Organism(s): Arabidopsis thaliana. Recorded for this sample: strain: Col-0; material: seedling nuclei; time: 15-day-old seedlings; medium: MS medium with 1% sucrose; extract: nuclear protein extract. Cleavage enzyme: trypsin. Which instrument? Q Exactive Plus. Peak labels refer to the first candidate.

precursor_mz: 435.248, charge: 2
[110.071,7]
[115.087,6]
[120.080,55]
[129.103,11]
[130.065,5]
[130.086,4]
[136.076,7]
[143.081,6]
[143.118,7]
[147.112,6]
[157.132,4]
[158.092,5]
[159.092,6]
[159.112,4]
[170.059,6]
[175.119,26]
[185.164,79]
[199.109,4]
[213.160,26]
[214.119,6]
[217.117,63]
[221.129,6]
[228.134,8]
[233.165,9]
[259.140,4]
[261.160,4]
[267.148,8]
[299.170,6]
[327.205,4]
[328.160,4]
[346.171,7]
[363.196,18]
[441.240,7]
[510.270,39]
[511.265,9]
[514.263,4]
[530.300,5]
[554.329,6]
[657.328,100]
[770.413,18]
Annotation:
y5: 657.328
a2: 185.164
immonium F: 120.080
y4: 510.270
b2: 213.160
y1: 175.119
y6: 770.413
y3: 363.196
internal LF-CO: 233.165
y3-NH3: 346.171
y1-NH3: 158.092
internal LF: 261.160
y2-NH3: 259.140
Peptide: VLFFSTR (almost certain)
Formula: C42H64N10O10; Calculated monoisotopic mass: 868.4807 Da; Bond coverage: 5 of 6; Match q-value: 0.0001; From protein: Protein STRICTOSIDINE SYNTHASE-LIKE 4 (SSL4, Q9SD07); Position in protein: 2-8; Taxon: Arabidopsis thaliana; Precursor neutral mass: 868.481 Da; Order not fixed by the main ion series: S5-T6